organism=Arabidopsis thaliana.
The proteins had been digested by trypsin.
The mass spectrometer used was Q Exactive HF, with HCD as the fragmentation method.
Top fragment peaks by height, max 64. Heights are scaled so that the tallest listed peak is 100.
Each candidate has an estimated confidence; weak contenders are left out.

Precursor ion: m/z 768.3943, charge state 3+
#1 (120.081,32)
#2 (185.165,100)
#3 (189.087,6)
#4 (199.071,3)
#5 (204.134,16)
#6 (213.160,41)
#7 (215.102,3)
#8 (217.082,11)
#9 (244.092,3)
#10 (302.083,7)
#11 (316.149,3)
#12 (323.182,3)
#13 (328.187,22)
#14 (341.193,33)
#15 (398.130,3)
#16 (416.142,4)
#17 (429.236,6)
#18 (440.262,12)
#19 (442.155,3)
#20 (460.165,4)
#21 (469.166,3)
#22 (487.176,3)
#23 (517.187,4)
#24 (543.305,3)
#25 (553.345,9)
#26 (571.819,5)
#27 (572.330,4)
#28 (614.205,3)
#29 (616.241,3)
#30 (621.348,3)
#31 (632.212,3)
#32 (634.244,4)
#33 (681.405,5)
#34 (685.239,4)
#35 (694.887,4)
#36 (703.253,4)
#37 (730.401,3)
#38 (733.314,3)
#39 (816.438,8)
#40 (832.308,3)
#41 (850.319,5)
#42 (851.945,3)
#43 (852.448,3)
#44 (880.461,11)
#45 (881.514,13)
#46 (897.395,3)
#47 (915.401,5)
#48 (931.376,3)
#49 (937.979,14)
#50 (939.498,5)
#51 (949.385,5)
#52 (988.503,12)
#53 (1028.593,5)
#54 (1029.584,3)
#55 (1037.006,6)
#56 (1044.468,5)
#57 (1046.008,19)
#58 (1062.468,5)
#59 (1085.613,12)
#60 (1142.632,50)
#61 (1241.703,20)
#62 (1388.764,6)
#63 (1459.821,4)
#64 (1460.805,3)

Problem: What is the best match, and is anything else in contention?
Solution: LVDTN(deam)GAGDAFVGGFLSQLVHGK (0.99)

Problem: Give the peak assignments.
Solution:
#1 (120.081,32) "Imm-F"
#2 (185.165,100) "a2"
#3 (189.087,6) "internal DT-CO"
#4 (199.071,3) "internal DT-H2O"
#5 (204.134,16) "y2"
#6 (213.160,41) "b2"
#7 (215.102,3) "internal VD"
#8 (217.082,11) "internal DT"
#9 (244.092,3) "internal N(deam)GA"
#10 (302.083,7) "unknown"
#11 (316.149,3) "internal VDT"
#12 (323.182,3) "y3-H2O"
#13 (328.187,22) "b3"
#14 (341.193,33) "y3"
#15 (398.130,3) "unknown"
#16 (416.142,4) "unknown"
#17 (429.236,6) "b4"
#18 (440.262,12) "y4"
#19 (442.155,3) "unknown"
#20 (460.165,4) "unknown"
#21 (469.166,3) "unknown"
#22 (487.176,3) "unknown"
#23 (517.187,4) "unknown"
#24 (543.305,3) "y10^2"
#25 (553.345,9) "y5"
#26 (571.819,5) "y11^2"
#27 (572.330,4) "unknown"
#28 (614.205,3) "unknown"
#29 (616.241,3) "unknown"
#30 (621.348,3) "y12^2"
#31 (632.212,3) "unknown"
#32 (634.244,4) "unknown"
#33 (681.405,5) "y6"
#34 (685.239,4) "unknown"
#35 (694.887,4) "y13^2"
#36 (703.253,4) "unknown"
#37 (730.401,3) "y14^2"
#38 (733.314,3) "unknown"
#39 (816.438,8) "y16^2"
#40 (832.308,3) "unknown"
#41 (850.319,5) "unknown"
#42 (851.945,3) "y17^2"
#43 (852.448,3) "y17^2+i"
#44 (880.461,11) "y18^2"
#45 (881.514,13) "y8"
#46 (897.395,3) "b10-H2O"
#47 (915.401,5) "b10"
#48 (931.376,3) "unknown"
#49 (937.979,14) "y19^2"
#50 (939.498,5) "unknown"
#51 (949.385,5) "unknown"
#52 (988.503,12) "y20^2"
#53 (1028.593,5) "y9"
#54 (1029.584,3) "unknown"
#55 (1037.006,6) "y21-H2O^2"
#56 (1044.468,5) "b11-H2O"
#57 (1046.008,19) "y21^2"
#58 (1062.468,5) "b11"
#59 (1085.613,12) "y10"
#60 (1142.632,50) "y11"
#61 (1241.703,20) "y12"
#62 (1388.764,6) "y13"
#63 (1459.821,4) "y14"
#64 (1460.805,3) "unknown"

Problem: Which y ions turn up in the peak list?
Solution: y2, y3, y4, y5, y6, y8, y9, y10, y11, y12, y13, y14, y16, y17, y18, y19, y20 and y21.

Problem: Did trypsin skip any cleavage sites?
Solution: It has none.